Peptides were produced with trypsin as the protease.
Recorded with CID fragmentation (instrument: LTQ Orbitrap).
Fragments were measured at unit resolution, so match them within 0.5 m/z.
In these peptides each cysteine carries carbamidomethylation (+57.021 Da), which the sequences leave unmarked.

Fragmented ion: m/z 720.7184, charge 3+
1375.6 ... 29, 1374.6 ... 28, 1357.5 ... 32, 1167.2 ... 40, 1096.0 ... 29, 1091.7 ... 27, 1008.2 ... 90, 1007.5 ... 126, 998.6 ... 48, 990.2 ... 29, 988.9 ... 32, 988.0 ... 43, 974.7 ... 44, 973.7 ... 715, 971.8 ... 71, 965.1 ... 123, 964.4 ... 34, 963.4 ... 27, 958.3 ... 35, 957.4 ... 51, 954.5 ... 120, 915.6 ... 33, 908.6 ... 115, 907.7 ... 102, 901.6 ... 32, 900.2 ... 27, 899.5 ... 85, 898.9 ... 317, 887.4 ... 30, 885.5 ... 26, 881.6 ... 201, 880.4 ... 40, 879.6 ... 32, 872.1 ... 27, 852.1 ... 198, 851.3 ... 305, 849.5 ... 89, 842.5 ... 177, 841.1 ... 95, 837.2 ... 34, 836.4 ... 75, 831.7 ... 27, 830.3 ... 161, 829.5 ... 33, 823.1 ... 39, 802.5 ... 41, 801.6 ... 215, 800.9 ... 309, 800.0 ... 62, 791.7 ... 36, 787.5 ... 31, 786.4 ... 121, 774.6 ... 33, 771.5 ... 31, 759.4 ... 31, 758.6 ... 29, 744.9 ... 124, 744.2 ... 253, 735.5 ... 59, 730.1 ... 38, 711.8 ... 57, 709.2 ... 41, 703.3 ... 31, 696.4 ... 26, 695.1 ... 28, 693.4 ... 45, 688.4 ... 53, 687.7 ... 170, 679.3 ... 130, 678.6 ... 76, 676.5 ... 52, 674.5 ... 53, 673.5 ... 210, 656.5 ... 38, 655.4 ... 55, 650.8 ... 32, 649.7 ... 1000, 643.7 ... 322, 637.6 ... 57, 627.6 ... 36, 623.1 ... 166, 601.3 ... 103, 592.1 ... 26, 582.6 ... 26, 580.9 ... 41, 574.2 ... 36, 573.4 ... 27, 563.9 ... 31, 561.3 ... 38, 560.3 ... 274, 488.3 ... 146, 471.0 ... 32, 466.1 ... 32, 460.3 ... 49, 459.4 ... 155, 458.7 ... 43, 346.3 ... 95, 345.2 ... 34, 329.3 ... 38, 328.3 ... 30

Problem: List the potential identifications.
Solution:
1. DVPADFIEKETEILTLQAK (firm)

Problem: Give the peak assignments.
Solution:
346.3  y3
459.4  y4
560.3  y5
673.5  y6
786.4  y7
915.6  y8
973.7  y17++
649.7  y17+++
887.4  b8
623.1  b11++
1374.6  b12
687.7  b12++
744.2  b13++
800.9  b14++
851.3  b15++
1007.5  b18++
655.4  y6-H2O
842.5  b15-H2O++
898.9  b16-H2O++
679.3  b12-H2O++ or b12-NH3++
460.3  y4 isotope
561.3  y5 isotope
674.5  y6 isotope
787.5  y7 isotope
1375.6  b12 isotope